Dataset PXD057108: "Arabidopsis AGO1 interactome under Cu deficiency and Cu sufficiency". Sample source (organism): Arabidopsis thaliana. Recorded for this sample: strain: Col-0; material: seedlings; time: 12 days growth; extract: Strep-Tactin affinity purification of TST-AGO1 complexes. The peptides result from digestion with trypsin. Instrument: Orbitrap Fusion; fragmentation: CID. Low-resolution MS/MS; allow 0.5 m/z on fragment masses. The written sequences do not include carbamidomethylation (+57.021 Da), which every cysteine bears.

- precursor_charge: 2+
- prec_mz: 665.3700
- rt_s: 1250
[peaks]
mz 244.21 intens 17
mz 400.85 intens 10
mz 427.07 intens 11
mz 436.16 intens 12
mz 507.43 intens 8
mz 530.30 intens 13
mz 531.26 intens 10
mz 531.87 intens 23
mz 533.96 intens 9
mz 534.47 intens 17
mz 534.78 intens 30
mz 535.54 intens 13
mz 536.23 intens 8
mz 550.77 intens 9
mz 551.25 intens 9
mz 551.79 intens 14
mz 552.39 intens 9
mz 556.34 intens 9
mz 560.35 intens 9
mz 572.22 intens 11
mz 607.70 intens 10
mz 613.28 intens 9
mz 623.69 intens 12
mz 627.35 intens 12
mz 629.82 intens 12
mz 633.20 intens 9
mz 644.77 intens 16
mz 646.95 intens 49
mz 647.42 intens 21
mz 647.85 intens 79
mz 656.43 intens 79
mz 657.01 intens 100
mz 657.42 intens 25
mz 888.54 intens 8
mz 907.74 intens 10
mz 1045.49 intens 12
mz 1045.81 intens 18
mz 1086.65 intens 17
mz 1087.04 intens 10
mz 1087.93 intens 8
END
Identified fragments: 244.21: y2 +PK, 530.30: y5 +ASK, 1045.81: y10, 556.34: b5, 1086.65: b10, 656.43: precursor-H2O++
Hits:
1. QRPSSPFASKPK - 90%
Modified residues: none | Formula: C59H96N18O17 | Theoretical neutral mass: 1328.7201 Da | Error: +4.0 ppm | Cleavages seen: 4 of 11 | Order not shown by the fragments: Q1-R2, P3-S5, P6-F7, A8-K10, P11-K12